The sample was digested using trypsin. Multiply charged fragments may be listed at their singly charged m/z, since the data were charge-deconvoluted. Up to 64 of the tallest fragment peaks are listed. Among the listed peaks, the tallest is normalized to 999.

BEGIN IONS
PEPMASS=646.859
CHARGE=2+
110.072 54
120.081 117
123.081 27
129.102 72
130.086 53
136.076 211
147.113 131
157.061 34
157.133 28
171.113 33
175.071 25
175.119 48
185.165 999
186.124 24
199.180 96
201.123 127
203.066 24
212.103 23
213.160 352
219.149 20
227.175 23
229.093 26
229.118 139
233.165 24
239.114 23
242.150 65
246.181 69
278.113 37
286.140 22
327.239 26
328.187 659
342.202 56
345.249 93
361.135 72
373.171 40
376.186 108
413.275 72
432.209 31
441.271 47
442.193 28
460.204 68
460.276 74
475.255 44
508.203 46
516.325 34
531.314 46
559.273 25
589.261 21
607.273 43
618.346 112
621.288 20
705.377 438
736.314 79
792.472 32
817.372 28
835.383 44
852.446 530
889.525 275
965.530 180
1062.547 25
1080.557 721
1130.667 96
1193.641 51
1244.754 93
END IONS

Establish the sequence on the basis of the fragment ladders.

The neutral mass calculated from the precursor m/z 646.859 and charge 2+ is 1291.703 Da.

Here is the y series, read from the C-terminus and starting from water plus a proton (19.018):
y1 147.113: +128.095 = K
y2 246.181: +99.068 = V
y3 345.249: +99.068 = V
y4 460.276: +115.027 = D
y5 531.314: +71.038 = A
y6 618.346: +87.032 = S
y7 705.377: +87.031 = S
y8 852.446: +147.069 = F
y9 965.530: +113.084 = L/I
y10 1080.557: +115.027 = D
y11 1193.641: +113.084 = L/I
MH+ minus the last y ion: 99.07 = V

Stepping through the b ions from the N-terminus, beginning from a proton (1.007):
b2 213.160: +212.153 = a gap that could be L/I + V
b3 328.187: +115.027 = D
b4 441.271: +113.084 = L/I

Record: peptide VIDLFSSADVVK, matched; mass 1291.702 Da, calculated. The mass differences alone cannot distinguish L from I.

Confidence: very high, 99%
Identified fragments:
m/z 120.081: F immonium
m/z 129.102: y1-18
m/z 130.086: y1-17
m/z 147.113: y1
m/z 157.061: int. SS-18
m/z 175.071: int. SS
m/z 185.165: a2
m/z 201.123: int. ID-28
m/z 213.160: b2
m/z 229.118: int. ID
m/z 246.181: y2
m/z 286.140: int. ADV
m/z 327.239: y3-18
m/z 328.187: b3
m/z 342.202: int. IDL
m/z 345.249: y3
m/z 361.135: int. SSAD
m/z 373.171: int. SADV
m/z 376.186: int. DLF
m/z 413.275: a4
m/z 441.271: b4
m/z 460.276: y4
m/z 531.314: y5
m/z 618.346: y6
m/z 705.377: y7
m/z 852.446: y8
m/z 965.530: y9
m/z 1062.547: y10-18
m/z 1080.557: y10
m/z 1193.641: y11